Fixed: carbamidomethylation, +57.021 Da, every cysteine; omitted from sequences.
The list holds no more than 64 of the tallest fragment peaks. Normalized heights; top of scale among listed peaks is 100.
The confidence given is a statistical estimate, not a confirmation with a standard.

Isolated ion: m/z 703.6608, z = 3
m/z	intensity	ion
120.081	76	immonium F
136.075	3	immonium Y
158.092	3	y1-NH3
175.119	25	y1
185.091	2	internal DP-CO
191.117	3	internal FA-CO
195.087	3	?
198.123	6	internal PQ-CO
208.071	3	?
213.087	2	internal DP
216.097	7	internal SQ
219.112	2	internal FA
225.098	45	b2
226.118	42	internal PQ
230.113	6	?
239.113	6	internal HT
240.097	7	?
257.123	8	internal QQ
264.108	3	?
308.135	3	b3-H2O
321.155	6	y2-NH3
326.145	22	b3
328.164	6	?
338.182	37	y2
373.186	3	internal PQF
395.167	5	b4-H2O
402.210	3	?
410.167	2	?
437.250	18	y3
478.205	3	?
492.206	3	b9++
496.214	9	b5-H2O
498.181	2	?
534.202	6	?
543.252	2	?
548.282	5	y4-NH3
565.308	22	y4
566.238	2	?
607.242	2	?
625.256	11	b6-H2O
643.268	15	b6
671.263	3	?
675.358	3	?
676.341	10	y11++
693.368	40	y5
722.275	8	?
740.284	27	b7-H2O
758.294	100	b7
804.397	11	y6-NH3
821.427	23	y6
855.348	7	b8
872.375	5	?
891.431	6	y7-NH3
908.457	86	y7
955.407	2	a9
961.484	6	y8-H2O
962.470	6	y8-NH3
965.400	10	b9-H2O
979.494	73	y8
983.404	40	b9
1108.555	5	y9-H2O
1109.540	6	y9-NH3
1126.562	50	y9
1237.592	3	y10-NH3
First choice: SHTSTEDPQFASQQQVYR
Confidence: almost certain, 99%
Modified residues: none
Elemental formula: C89H133N27O33
Calculated mass: 2107.9559 Da
Mass error: +2.2 ppm
Intensity explained: 93%
Backbone bonds with an ion: 14 of 17
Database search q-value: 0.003
Measured neutral mass: 2107.961 Da
Specificity: one end was not made by the enzyme
Order not fixed by the main ion series: S1-H2, S4-E6

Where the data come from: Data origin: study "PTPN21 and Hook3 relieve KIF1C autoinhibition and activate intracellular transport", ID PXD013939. The sample was prepared from Homo sapiens. Purified KIF1C-GFP (with or without PTPN21-FERM) crosslinked with BS3 or EDC/sulfo-NHS, quenched, reduced, alkylated, trypsin digested, C18 stage-tip desalted; nano LC-MS/MS on Orbitrap Fusion, HCD, top speed mode. Conditions of this sample: material: purified recombinant KIF1C-GFP with PTPN21 FERM domain; treatment: PTPN21 FERM domain; salt: 150 mM NaCl. Protease for the digest: trypsin. Recorded on Orbitrap Fusion.